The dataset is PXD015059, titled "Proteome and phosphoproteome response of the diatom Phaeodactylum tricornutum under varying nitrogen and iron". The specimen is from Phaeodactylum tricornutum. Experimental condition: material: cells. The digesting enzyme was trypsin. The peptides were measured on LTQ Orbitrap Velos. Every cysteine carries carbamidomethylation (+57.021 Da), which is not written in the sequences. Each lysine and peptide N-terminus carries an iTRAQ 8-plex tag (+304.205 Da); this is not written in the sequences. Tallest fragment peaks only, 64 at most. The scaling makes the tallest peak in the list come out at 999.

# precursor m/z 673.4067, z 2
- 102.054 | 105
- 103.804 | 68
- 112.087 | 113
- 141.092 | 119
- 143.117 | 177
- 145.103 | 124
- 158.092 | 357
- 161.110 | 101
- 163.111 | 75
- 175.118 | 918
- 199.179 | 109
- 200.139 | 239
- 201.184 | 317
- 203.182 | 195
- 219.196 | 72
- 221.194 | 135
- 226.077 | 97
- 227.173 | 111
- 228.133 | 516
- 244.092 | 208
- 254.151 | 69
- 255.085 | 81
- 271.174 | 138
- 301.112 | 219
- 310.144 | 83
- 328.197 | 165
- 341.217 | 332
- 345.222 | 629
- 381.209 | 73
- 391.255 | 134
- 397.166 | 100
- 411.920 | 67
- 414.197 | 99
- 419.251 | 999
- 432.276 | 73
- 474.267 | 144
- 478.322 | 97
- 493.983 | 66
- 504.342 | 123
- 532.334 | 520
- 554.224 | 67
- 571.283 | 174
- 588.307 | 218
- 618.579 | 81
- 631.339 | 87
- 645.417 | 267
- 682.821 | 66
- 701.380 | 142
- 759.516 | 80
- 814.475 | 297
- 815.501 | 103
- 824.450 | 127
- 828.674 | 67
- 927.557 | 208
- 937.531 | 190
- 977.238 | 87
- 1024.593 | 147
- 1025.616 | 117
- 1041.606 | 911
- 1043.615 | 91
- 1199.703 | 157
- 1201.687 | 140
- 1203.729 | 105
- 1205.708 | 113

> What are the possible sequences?
- NILLNEGIR: 99%

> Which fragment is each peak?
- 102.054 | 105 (imm. E)
- 103.804 | 68 (?)
- 112.087 | 113 (imm. R-NH3)
- 141.092 | 119 (?)
- 143.117 | 177 (?)
- 145.103 | 124 (?)
- 158.092 | 357 (y(1)-NH3)
- 161.110 | 101 (?)
- 163.111 | 75 (?)
- 175.118 | 918 (y(1))
- 199.179 | 109 (int IL-CO)
- 200.139 | 239 (int LN-CO)
- 201.184 | 317 (?)
- 203.182 | 195 (?)
- 219.196 | 72 (?)
- 221.194 | 135 (?)
- 226.077 | 97 (?)
- 227.173 | 111 (int IL)
- 228.133 | 516 (int LN)
- 244.092 | 208 (int NE)
- 254.151 | 69 (?)
- 255.085 | 81 (?)
- 271.174 | 138 (y(2)-NH3)
- 301.112 | 219 (int NEG)
- 310.144 | 83 (?)
- 328.197 | 165 (y(3)-NH3)
- 341.217 | 332 (int LLN)
- 345.222 | 629 (y(3))
- 381.209 | 73 (?)
- 391.255 | 134 (a(1))
- 397.166 | 100 (?)
- 411.920 | 67 (?)
- 414.197 | 99 (int LNEG)
- 419.251 | 999 (b(1))
- 432.276 | 73 (?)
- 474.267 | 144 (y(4))
- 478.322 | 97 (?)
- 493.983 | 66 (?)
- 504.342 | 123 (a(2))
- 532.334 | 520 (b(2))
- 554.224 | 67 (?)
- 571.283 | 174 (y(5)-NH3)
- 588.307 | 218 (y(5))
- 618.579 | 81 (?)
- 631.339 | 87 (?)
- 645.417 | 267 (b(3))
- 682.821 | 66 (?)
- 701.380 | 142 (?)
- 759.516 | 80 (?)
- 814.475 | 297 (y(7))
- 815.501 | 103 (?)
- 824.450 | 127 (?)
- 828.674 | 67 (?)
- 927.557 | 208 (y(8))
- 937.531 | 190 (?)
- 977.238 | 87 (?)
- 1024.593 | 147 (?)
- 1025.616 | 117 (?)
- 1041.606 | 911 (?)
- 1043.615 | 91 (?)
- 1199.703 | 157 (?)
- 1201.687 | 140 (?)
- 1203.729 | 105 (?)
- 1205.708 | 113 (?)

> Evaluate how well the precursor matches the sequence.
The m/z should be 673.4089 in theory, so the error is -3.2 ppm.

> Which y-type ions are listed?
y1, y3, y4, y5, y7 and y8.

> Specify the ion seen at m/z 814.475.
Ion y(7) is the peak at m/z 814.475: the last 7 residues (LLNEGIR), charge 1+.